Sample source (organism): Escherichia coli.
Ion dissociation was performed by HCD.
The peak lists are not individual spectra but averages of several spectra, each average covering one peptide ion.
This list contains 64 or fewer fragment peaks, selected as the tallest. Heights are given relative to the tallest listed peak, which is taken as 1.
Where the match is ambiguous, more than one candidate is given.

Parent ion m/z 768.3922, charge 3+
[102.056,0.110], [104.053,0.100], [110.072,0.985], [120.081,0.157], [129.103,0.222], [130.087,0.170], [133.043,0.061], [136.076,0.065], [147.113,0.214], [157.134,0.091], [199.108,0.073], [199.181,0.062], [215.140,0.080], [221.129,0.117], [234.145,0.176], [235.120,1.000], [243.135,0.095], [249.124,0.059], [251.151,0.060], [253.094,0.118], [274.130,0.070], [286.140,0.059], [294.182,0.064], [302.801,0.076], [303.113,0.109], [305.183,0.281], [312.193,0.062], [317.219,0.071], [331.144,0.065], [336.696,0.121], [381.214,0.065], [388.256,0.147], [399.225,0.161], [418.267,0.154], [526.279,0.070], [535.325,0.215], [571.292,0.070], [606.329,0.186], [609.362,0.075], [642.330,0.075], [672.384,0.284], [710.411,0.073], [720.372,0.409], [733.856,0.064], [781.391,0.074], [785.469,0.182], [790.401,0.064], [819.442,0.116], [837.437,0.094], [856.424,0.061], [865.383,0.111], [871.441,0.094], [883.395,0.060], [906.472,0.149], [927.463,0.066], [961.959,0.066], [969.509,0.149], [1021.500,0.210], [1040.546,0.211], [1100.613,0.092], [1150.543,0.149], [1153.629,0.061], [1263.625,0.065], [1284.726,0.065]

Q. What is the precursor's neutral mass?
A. That works out to 2302.155 Da: (m/z − 1.00728) × 3.

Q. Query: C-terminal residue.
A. It is lysine (K).

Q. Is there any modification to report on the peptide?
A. Yes, the following: carbamidomethylation on C8.

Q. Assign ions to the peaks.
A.
  147.113 y(1)
  234.145 y(2)
  305.183 y(3)
  418.267 y(4)
  606.329 y(6)
  720.372 y(7)
  819.442 y(8)
  906.472 y(9)
  1021.500 y(10)
  1150.543 y(11)
  1263.625 y(12)
  399.225 b(4)
  609.362 b(6)
  710.411 b(7)
  969.509 b(9)
  1040.546 b(10)
  1153.629 b(11)
  129.103 y(1)-H2O
  130.087 y(1)-NH3
  381.214 b(4)-H2O
  286.140 int(GID)
  294.182 int(PLT-H2O)
  303.113 int(NGM)
  312.193 int(PLT)
  331.144 int(C(+57.02)VA)
  571.292 int(PLTC(+57.02)V)
  642.330 int(PLTC(+57.02)VA)
  102.056 immonium E
  104.053 immonium M
  133.043 immonium C(cam)

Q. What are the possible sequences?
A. LGIDPLTC(+57.02)VALEDSVNGMIASK (very high, 99%)

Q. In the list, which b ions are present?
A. b4, b6, b7, b9, b10 and b11.

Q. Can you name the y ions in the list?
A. y1, y2, y3, y4, y6, y7, y8, y9, y10, y11 and y12.

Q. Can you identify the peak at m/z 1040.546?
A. Identity of m/z 1040.546: b(10) - the first 10 residues (LGIDPLTCVA), charge 1+.